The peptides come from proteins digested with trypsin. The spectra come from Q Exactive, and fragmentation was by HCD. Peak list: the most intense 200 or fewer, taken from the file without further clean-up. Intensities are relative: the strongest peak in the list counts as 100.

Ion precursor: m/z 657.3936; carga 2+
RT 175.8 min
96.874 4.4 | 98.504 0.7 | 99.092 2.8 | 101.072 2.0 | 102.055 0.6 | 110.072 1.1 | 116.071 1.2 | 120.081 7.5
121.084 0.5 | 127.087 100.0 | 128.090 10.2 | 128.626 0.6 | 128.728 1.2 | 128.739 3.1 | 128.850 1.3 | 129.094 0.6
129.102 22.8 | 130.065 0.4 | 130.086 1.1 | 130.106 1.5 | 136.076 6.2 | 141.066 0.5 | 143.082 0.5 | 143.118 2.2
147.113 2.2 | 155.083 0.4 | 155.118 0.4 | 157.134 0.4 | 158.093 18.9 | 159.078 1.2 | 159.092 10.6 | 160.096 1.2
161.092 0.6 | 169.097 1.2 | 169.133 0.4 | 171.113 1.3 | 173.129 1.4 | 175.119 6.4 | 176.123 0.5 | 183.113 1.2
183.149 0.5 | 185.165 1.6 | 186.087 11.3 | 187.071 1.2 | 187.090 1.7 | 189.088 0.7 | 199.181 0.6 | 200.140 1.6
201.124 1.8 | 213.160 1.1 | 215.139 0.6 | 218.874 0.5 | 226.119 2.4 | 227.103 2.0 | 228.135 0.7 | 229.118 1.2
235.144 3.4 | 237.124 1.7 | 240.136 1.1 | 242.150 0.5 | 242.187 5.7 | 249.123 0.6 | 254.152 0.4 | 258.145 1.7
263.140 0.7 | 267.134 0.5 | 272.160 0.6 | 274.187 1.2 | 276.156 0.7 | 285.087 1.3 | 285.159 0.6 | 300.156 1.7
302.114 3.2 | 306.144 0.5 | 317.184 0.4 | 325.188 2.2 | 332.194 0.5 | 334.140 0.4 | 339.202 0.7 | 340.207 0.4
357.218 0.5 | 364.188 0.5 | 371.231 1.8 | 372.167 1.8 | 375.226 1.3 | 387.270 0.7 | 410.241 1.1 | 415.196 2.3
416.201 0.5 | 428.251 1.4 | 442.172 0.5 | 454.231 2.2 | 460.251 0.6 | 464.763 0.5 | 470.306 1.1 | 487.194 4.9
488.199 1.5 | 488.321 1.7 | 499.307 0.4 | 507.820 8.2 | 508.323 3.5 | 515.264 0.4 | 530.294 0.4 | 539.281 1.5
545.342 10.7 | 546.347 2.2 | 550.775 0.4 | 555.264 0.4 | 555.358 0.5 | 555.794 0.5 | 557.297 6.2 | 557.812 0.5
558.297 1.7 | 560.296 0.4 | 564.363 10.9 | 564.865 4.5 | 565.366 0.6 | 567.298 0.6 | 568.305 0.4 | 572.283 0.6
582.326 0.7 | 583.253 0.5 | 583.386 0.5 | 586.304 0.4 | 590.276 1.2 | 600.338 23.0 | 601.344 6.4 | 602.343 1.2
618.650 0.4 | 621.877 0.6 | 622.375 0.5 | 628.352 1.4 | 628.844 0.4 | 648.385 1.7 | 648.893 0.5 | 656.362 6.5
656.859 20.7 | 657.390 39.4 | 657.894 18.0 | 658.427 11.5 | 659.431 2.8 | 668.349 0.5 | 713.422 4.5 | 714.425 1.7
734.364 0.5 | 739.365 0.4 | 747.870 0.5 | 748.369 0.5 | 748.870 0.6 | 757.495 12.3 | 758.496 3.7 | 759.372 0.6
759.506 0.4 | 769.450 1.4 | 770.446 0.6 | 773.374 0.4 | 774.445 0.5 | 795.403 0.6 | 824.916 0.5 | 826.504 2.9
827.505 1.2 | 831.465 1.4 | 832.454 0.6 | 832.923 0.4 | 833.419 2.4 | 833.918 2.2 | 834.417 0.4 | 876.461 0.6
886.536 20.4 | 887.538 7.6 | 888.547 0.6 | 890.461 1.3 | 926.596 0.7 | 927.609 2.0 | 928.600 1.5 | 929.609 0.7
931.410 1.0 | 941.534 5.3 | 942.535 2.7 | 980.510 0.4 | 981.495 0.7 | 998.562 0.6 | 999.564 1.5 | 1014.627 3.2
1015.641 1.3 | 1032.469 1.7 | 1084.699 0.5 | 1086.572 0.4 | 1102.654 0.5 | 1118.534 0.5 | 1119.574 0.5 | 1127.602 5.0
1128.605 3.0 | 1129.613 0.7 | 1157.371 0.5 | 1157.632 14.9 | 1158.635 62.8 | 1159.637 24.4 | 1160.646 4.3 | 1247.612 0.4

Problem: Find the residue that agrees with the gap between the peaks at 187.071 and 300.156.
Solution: Here the gap is 113.085, a match for leucine or isoleucine (L/I) with its residue mass of 113.084.

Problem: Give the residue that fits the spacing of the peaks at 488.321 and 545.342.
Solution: They sit 57.021 apart, and that matches glycine (G) (residue mass 57.021).

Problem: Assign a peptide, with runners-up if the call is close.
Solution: ADLKEVIGTIVR (almost certain, 99%)

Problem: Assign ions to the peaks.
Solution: [(657.390, "parent 2+"), (886.536, "y8"), (158.093, "y1-NH3"), (657.894, "parent 2+ isotope"), (757.495, "y7"), (564.363, "y10 2+"), (545.342, "y5"), (507.820, "y9 2+"), (887.538, "y8 isotope"), (175.119, "y1"), (557.297, "b5"), (564.865, "y10 2+ isotope"), (758.496, "y7 isotope"), (508.323, "y9 2+ isotope"), (1014.627, "y9"), (546.347, "y5 isotope"), (371.231, "int. LKE"), (558.297, "b5 isotope"), (488.321, "y4"), (648.385, "parent-H2O 2+"), (300.156, "b3"), (539.281, "b5-H2O"), (769.450, "b7"), (428.251, "b4"), (159.078, "a2"), (274.187, "y2"), (187.071, "b2"), (410.241, "b4-H2O"), (470.306, "y4-H2O"), (387.270, "y3"), (272.160, "a3"), (565.366, "y10 2+ 2nd isotope"), (888.547, "y8 2nd isotope"), (621.877, "y11 2+"), (102.055, "imm. E"), (622.375, "y11 2+ isotope"), (176.123, "y1 isotope"), (555.358, "y10-H2O 2+"), (759.506, "y7 2nd isotope"), (499.307, "y9-NH3 2+")]

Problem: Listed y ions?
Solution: y1, y2, y3, y4, y5, y7, y8, y9, y10 and y11.

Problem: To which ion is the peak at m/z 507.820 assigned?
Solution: Peak at m/z 507.820, assigned y9 2+: the last 9 residues (KEVIGTIVR), charge 2+.

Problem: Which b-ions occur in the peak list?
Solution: b2, b3, b4, b5 and b7.

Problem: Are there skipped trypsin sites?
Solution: Total missed: 1 (after K4).